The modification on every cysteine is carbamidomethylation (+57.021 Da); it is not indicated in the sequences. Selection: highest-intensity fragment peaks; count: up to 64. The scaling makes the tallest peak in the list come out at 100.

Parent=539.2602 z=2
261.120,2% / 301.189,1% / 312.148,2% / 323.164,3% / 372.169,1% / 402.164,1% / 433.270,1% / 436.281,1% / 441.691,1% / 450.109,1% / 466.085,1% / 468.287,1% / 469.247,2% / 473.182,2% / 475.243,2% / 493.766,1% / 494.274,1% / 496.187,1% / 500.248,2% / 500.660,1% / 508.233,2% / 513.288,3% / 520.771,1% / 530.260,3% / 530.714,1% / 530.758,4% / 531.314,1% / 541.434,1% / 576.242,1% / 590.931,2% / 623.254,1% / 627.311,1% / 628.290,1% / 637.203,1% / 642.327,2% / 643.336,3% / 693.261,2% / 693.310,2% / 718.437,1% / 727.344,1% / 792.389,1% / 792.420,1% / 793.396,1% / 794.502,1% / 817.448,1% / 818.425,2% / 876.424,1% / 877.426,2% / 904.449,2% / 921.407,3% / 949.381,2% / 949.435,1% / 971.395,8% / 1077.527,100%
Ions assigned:
ion	m/z
b4	513.288
precursor-18^2+	530.260
b5	642.327
y5	693.310
Ranking:
  ERVQETCR - 90%
Modified residues: only the fixed ones | Precursor error: +2.4 ppm | Intensity explained: 5% | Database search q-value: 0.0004 | Observed mass: 1076.506 Da

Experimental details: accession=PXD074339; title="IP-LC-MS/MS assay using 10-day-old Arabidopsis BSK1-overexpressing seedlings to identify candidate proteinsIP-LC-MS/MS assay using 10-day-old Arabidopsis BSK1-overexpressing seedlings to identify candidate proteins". The sample under study is from Arabidopsis thaliana. Peptides were produced with trypsin as the protease. The spectra come from timsTOF Pro, and fragmentation was by CID.